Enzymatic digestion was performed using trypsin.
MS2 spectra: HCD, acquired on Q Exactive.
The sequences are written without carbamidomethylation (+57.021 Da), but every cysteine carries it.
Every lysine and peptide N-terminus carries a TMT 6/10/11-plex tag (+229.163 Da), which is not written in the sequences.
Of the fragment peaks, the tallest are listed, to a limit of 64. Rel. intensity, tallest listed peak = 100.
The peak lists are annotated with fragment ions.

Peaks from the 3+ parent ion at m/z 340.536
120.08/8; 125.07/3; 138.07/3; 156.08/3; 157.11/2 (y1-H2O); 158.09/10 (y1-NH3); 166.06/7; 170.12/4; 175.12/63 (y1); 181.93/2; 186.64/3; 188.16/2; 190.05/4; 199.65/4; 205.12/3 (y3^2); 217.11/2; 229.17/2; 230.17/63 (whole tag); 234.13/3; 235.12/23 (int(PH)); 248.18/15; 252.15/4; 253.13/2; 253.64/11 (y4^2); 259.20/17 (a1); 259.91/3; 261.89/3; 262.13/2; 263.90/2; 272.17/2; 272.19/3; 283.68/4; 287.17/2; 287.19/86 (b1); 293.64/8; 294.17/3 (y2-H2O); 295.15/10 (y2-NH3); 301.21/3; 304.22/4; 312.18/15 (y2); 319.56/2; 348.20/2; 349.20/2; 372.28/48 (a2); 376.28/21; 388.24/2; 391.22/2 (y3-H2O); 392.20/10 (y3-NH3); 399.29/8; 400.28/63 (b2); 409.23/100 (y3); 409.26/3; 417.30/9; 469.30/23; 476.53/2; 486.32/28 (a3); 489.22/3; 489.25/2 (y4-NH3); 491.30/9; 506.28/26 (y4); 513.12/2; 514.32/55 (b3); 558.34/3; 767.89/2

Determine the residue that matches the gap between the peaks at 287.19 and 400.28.
For a gap of 113.09, the match is leucine or isoleucine (L/I), with residue mass 113.08.

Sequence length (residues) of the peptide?
7 amino acid residues.

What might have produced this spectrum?
GLNPPHR
Reliability: high, 99%

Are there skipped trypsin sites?
No missed sites.

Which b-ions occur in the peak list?
b1, b2 and b3.